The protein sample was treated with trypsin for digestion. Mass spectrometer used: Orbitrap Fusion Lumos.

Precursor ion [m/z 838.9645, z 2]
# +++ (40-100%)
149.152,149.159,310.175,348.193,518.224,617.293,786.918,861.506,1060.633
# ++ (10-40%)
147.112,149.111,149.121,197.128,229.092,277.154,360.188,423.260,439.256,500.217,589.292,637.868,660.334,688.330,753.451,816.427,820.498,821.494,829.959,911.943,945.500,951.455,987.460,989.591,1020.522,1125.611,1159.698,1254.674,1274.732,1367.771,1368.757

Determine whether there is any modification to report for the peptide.
Yes. On the peptide: cyclisation to pyroglutamate on the N-terminus.

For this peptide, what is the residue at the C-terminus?
K, that is, lysine.

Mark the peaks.
ion	m/z
y1	147.112
y2	310.175
y3	423.260
y7	861.506
y8	989.591
y9	1060.633
y10	1159.698
y11	1274.732
y11^2	637.868
b4	518.224
b5	617.293
b6	688.330
b7	816.427
b10	1125.611
b11	1254.674
b12	1367.771
b4-18	500.217
a5	589.292
a6	660.334
precursor-18^2	829.959
internal PV	197.128
internal LY	277.154
internal PVIE	439.256

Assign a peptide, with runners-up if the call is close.
[Gln->pyro-Glu]-QYKDVAKPVIELYK
Probability correct: 99%